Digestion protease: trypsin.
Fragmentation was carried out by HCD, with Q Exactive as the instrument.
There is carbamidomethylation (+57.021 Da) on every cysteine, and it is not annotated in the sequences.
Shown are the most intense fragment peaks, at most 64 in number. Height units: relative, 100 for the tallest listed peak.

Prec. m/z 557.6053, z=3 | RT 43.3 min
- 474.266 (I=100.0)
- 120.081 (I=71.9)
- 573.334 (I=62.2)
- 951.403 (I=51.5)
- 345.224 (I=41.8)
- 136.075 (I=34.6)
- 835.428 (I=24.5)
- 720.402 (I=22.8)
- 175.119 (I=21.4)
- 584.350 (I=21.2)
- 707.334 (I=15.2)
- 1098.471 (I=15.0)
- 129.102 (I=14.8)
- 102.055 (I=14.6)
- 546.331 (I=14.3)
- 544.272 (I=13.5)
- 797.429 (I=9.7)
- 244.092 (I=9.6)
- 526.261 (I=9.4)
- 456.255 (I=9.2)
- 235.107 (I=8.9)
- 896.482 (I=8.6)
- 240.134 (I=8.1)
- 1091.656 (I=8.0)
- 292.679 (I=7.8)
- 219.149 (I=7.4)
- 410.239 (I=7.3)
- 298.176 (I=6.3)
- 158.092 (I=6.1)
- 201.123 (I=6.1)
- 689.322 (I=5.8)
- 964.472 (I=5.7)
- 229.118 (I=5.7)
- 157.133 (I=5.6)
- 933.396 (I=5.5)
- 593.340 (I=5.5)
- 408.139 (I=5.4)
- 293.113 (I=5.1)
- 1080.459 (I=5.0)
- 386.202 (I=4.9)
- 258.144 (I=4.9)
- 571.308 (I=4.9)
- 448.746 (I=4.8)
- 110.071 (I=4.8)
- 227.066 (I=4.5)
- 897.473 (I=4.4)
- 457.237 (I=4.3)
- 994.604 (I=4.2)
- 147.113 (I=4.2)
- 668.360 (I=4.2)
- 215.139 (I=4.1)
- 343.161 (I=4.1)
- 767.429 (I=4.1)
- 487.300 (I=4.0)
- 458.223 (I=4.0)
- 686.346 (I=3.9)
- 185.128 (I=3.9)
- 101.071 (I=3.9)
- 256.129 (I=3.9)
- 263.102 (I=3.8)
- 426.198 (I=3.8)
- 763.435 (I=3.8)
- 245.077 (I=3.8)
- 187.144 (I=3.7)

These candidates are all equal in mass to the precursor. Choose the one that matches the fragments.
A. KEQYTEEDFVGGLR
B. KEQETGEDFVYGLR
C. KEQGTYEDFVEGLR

It is C, KEQGTYEDFVEGLR. b and y ions that find a matching peak: 5 for A, 5 for B and 13 for C.

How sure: confident
Peak assignments: imm. Q = 101.071; imm. E = 102.055; imm. F = 120.081; imm. Y = 136.075; y1-NH3 = 158.092; y1 = 175.119; int VE-CO = 201.123; int ED-H2O = 227.066; int VE = 229.118; int DF-CO = 235.107; b2-H2O = 240.134; int ED = 245.077; b2 = 258.144; int DF = 263.102; int YE = 293.113; y3 = 345.224; b3 = 386.202; int YED = 408.139; b4-NH3 = 426.198; y4-H2O = 456.255; y4-NH3 = 457.237; y4 = 474.266; b5-H2O = 526.261; b5 = 544.272; y5 = 573.334; b6-H2O = 689.322; b6 = 707.334; y6 = 720.402; y7 = 835.428; b8-H2O = 933.396; b8 = 951.403; y8 = 964.472; b9-H2O = 1080.459; b9 = 1098.471